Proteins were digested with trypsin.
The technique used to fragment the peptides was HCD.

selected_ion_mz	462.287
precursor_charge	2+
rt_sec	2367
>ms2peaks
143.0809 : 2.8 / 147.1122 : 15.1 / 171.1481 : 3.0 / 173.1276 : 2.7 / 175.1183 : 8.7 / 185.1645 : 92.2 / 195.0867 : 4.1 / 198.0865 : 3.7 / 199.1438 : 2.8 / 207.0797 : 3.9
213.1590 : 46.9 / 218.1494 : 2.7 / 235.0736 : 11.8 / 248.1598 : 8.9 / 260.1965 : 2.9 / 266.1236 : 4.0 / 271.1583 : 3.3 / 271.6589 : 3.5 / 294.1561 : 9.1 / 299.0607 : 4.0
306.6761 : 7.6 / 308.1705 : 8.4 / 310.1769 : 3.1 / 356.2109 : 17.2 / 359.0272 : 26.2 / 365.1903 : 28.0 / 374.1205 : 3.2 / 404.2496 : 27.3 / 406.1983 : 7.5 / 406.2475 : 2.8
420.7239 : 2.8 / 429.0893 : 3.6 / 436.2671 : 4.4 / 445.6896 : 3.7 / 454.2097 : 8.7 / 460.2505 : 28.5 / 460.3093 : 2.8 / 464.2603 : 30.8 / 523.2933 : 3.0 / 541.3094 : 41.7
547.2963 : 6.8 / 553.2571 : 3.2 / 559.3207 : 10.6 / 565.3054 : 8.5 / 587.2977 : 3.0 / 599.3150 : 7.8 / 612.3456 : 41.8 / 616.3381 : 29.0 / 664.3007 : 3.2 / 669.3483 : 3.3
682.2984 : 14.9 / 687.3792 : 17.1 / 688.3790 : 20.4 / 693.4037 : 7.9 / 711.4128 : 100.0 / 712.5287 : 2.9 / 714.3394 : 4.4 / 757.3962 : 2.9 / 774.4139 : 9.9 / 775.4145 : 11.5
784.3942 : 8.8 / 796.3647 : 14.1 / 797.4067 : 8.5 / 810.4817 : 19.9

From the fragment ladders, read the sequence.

For the precursor at m/z 462.287 in charge state 2+, the neutral mass is 922.559 Da.

y series, C-terminal end first, starting from the mass of water plus a proton (19.018):
y1 147.1122: +128.0944 = K
y2 248.1598: +101.0476 = T
y 404.2496: +156.0898 = a mass that would fit R, or G + V
y 541.3094: +137.0598 = H
y 612.3456: +71.0362 = A
y 711.4128: +99.0672 = V
y 810.4817: +99.0689 = V
End of the y ladder to MH+: 113.09 = L/I

What the steps support is LVVAH[156.0898]TK; they leave the rest open. Leu and Ile weigh the same, so both are written L.

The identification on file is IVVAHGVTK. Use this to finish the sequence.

Gap 156.0898 -> GV (156.090)
Peptide mass: 922.560 Da (calculated).

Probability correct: 0.99
Fragment matches: 147.1122 -> y1 | 171.1481 -> internal VV-CO | 185.1645 -> a2 | 195.0867 -> internal HG | 199.1438 -> internal VV | 213.1590 -> b2 | 248.1598 -> y2 | 266.1236 -> internal AHG | 271.1583 -> y5 2+ | 294.1561 -> internal HGV | 306.6761 -> y6 2+ | 308.1705 -> internal VAH | 356.2109 -> y7 2+ | 365.1903 -> internal VAHG | 404.2496 -> y4 | 523.2933 -> y5-H2O | 541.3094 -> y5 | 612.3456 -> y6 | 693.4037 -> y7-H2O | 711.4128 -> y7 | 810.4817 -> y8
Further peaks fit a co-eluting peptide: M[+15.9949]SAGVGVER, 2+, precursor 461.23. Ions: 175.1183 -> y1 | 235.0736 -> b2 | 460.2505 -> y4 | 559.3207 -> y5 | 616.3381 -> y6 | 687.3792 -> y7 | 774.4139 -> y8